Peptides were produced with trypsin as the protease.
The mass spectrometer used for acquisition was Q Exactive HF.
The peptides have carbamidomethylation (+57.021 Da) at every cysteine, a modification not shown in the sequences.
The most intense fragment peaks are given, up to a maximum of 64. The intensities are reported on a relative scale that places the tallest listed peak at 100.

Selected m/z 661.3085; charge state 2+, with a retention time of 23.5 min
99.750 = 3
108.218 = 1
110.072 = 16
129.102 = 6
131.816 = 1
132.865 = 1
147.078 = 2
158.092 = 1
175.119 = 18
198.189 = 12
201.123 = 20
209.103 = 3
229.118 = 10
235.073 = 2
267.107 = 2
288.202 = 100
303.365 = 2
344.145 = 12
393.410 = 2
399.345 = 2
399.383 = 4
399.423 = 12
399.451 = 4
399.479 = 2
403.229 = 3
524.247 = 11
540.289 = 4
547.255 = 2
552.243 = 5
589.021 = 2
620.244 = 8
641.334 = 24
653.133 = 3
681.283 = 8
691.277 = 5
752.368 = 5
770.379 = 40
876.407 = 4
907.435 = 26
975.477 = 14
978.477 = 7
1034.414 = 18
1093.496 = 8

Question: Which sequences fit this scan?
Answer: DLDAHETHDIR (0.99)

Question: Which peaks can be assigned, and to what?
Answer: 175.12 = y1, 288.20 = y2, 403.23 = y3, 540.29 = y4, 641.33 = y5, 770.38 = y6, 907.44 = y7, 978.48 = y8, 1093.50 = y9, 547.26 = y9^2, 229.12 = b2, 344.15 = b3, 552.24 = b5, 681.28 = b6, 1034.41 = b9, 158.09 = y1-NH3, 752.37 = y6-H2O, 201.12 = a2, 524.25 = a5, 209.10 = int AH, 267.11 = int HE, 110.07 = imm H

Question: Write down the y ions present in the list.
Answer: y1, y2, y3, y4, y5, y6, y7, y8 and y9.